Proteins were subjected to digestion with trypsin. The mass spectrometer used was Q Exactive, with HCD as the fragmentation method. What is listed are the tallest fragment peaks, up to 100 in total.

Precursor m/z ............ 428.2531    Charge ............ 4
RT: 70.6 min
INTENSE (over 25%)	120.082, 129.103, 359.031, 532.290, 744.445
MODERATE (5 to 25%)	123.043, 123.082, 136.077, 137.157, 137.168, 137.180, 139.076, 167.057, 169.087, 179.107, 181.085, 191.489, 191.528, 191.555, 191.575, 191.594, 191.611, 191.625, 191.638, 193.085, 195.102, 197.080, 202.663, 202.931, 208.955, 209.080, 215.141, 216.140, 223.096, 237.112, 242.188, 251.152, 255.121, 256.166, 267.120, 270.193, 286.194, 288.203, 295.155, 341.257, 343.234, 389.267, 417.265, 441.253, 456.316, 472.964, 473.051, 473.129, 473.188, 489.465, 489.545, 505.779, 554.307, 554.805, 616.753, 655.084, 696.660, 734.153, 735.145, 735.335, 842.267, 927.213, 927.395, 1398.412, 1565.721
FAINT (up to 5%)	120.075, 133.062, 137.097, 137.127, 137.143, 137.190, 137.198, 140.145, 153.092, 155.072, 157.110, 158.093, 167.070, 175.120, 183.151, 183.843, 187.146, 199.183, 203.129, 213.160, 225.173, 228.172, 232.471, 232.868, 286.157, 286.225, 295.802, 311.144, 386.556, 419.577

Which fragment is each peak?
mz,ion
215.141,y2
343.234,y3
456.316,y4
270.193,b2
417.265,b3
532.290,b4
744.445,b6
441.253,b7++
505.779,b8++
554.307,b9++
389.267,a3
341.257,int. LKV
120.082,F immonium

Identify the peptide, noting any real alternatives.
RLFDVLHEPFLKVP - very high, 99%

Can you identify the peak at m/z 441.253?
m/z 441.253 is due to b7++, that is, the first 7 residues (RLFDVLH), charge 2+.

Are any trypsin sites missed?
Yes; the enzyme missed 2, after R1 and K12.

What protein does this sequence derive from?
DNA excision repair protein ERCC-1 (ERCC1, P07992), residues 284 to 297.

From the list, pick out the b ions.
b2, b3, b4, b6, b7, b8 and b9.